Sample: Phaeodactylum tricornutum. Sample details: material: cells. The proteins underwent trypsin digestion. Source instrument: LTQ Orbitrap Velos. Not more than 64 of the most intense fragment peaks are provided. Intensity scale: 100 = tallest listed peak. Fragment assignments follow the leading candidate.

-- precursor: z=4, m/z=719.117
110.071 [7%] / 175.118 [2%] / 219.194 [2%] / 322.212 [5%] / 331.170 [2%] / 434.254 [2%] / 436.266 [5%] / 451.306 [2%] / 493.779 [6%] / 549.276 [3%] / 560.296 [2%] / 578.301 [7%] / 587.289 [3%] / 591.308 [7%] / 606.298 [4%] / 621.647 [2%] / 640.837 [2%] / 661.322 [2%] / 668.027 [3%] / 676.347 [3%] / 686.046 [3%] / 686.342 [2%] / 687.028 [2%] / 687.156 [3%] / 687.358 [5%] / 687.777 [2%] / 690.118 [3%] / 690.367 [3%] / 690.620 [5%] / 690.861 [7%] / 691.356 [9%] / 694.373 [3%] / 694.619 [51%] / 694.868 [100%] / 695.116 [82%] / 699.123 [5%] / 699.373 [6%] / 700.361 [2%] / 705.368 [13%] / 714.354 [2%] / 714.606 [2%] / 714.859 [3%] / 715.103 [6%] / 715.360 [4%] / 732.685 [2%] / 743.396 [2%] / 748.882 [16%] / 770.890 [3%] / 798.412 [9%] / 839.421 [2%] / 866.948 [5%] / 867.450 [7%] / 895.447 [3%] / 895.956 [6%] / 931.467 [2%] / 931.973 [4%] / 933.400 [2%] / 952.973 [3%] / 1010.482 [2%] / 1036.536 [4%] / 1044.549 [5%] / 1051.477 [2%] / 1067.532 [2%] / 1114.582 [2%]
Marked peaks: 175.118 = y1; 661.322 = y6; 331.170 = y6 2+; 1114.582 = y11; 895.447 = y17 2+; 952.973 = y18 2+; 1010.482 = y19 2+; 587.289 = b12 3+; 549.276 = y11-NH3 2+; 705.368 = y14-NH3 2+; 322.212 = b3-H3PO4 2+; 436.266 = b5-H3PO4 2+; 493.779 = b6-H3PO4 2+; 694.619 = precursor-H3PO4 4+; 714.606 = precursor-H2O 4+; 714.859 = precursor-NH3 4+; 694.868 = precursor-H3PO4 4+ M+1; 695.116 = precursor-H3PO4 4+ M+2
ID: [+304.2054]-RLS[+79.9663]IDDYEAGVRPGVSLPQSSSR
ID confidence: 0.90
Modifications: an iTRAQ 8-plex tag on the N-terminus and phosphorylation on S3
Molecular formula: C112[13C]7H198N36[15N]O43P
Calculated mass: 2872.4387 Da
Cleavages seen: 6 of 22
Protein's organism: Phaeodactylum tricornutum
Residues whose order the peaks leave open: R1-I4, Y7-R12, P13-L17, P18-S22